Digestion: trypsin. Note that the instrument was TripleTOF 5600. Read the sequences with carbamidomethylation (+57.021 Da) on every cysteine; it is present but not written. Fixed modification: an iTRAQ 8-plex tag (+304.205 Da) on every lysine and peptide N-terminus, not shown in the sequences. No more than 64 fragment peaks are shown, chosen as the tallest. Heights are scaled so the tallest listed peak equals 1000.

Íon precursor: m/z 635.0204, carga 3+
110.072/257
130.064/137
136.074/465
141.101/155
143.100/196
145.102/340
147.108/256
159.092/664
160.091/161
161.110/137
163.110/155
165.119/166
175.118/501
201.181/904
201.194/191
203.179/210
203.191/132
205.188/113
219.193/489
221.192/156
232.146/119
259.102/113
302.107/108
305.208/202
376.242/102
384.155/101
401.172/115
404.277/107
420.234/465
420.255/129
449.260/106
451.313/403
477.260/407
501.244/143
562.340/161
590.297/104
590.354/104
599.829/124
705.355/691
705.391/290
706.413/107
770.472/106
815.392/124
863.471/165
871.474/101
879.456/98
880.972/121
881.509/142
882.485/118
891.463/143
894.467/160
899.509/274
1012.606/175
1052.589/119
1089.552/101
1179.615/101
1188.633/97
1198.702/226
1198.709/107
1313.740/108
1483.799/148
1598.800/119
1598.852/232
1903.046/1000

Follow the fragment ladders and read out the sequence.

The neutral mass is 1902.039 Da for the 3+ precursor at m/z 635.0204.

Take water plus a proton (19.018) as the start and read the y series from the C-terminus:
y1 175.118: +156.100 = R
y3 770.472: +595.354 = a gap, perhaps K(+304.21) + Y
y4 899.509: +129.037 = E
y5 1012.606: +113.097 = L/I
y6 1198.702: +186.096 = W
y7 1313.740: +115.038 = D
Difference between MH+ and the last y ion: 589.31 = residues not identified by this step

b ladder, read from the N-terminal end, beginning with a proton (1.007):
b1 420.234: +419.227 = D with the terminal +304.21
b2 477.260: +57.026 = G
b3 590.354: +113.094 = L/I
b5 891.463: +301.109 = a gap, perhaps D + W

Sequence with mass gaps: DGLDWLE[gap 595.354]R. Each L may be isoleucine.

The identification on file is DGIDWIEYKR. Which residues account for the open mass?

YK[iTRAQ8plex] accounts for the 595.354 gap (calc. 595.364).
The whole peptide comes to 1902.046 Da, against 1902.039 measured.

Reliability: 99%
Assigned peaks:
ion	m/z
imm. Y	136.074
imm. W	159.092
y1	175.118
b1	420.234
a2	449.260
b2	477.260
a3	562.340
b3	590.354
y8-NH3^2	705.391
y3	770.472
y4-H2O	881.509
y4-NH3	882.485
b5	891.463
y4	899.509
y5	1012.606
y6	1198.702
y7	1313.740
y9	1483.799
precursor	1903.046